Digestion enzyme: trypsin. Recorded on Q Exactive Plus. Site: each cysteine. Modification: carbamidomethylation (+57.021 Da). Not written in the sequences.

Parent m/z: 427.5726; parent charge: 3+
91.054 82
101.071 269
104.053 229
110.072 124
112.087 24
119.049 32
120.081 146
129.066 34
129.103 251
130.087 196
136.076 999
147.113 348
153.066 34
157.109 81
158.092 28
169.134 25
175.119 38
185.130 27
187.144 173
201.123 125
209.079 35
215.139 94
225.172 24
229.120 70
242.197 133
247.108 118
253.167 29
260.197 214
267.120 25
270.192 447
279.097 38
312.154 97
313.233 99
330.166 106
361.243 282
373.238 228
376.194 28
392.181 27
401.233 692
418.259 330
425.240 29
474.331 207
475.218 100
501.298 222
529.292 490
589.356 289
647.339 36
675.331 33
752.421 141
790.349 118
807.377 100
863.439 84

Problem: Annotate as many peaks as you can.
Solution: imm Q at 101.07; imm M at 104.05; imm R-17 at 112.09; y1-18 at 129.10; y1-17 at 130.09; imm Y at 136.08; y1 at 147.11; int IT-28 at 187.14; b3(2+) at 201.12; int IT at 215.14; int DI at 229.12; a2 at 242.20; b2-17 at 253.17; y2 at 260.20; b2 at 270.19; int YD at 279.10; int DIT-18 at 312.15; int DIT at 330.17; y3 at 361.24; a3 at 373.24; int YDI at 392.18; b3 at 401.23; y4 at 474.33; a4 at 501.30; b4 at 529.29; y5 at 589.36; b5-17 at 675.33; y6 at 752.42; b6-17 at 790.35; b6 at 807.38

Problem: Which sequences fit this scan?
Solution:
1. RLMQYDITIK	0.99

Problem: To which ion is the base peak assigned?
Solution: m/z 136.076 is imm Y: the immonium ion of tyrosine.

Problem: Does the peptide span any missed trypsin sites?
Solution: 1 altogether: after R1.

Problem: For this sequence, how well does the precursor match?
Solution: The m/z should be 427.5726 in theory, so the error is +0.1 ppm.